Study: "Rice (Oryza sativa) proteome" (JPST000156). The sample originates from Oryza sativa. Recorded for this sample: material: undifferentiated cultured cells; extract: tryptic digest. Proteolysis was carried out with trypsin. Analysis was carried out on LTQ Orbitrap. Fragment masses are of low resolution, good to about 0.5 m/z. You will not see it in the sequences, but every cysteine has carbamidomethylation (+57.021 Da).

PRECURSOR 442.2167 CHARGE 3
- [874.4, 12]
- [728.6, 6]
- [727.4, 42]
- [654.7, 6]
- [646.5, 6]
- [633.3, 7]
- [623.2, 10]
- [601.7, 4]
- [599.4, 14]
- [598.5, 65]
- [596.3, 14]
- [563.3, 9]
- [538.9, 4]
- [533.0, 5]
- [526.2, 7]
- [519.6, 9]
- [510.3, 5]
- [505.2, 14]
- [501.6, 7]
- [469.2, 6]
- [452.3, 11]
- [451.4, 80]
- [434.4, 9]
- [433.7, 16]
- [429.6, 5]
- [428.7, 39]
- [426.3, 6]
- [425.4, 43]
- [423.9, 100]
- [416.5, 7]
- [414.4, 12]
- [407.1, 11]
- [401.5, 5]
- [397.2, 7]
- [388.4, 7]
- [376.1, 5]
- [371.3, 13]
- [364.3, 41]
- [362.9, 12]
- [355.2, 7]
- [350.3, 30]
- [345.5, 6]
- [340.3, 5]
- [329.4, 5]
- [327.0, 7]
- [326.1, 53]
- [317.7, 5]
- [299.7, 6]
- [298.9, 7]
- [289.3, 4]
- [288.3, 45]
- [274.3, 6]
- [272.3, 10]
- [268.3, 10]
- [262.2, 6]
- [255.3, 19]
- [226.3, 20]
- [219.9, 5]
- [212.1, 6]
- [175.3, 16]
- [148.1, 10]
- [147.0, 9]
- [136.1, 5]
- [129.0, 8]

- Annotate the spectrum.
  [(175.3, "y1"), (288.3, "y2"), (451.4, "y3"), (226.3, "y3 2+"), (598.5, "y4"), (596.3, "b5"), (298.9, "b5 2+"), (727.4, "b6"), (364.3, "b6 2+"), (874.4, "b7"), (519.6, "b8 2+"), (434.4, "y3-NH3"), (428.7, "b7-H2O 2+"), (452.3, "y3 13C"), (599.4, "y4 13C")]

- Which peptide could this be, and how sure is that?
  SIHEEMFYLR (prob. 98%)

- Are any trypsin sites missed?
  Missed cleavages: none.

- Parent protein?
  Os03g0376000 protein (Os03g0376000, Q0DRK5), residues 174 to 183 (other genes whose proteins hold it: 2).

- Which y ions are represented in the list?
  y1, y2, y3 and y4.

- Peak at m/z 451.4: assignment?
  For m/z 451.4, the assignment is y3: the last 3 residues (YLR), charge 1+.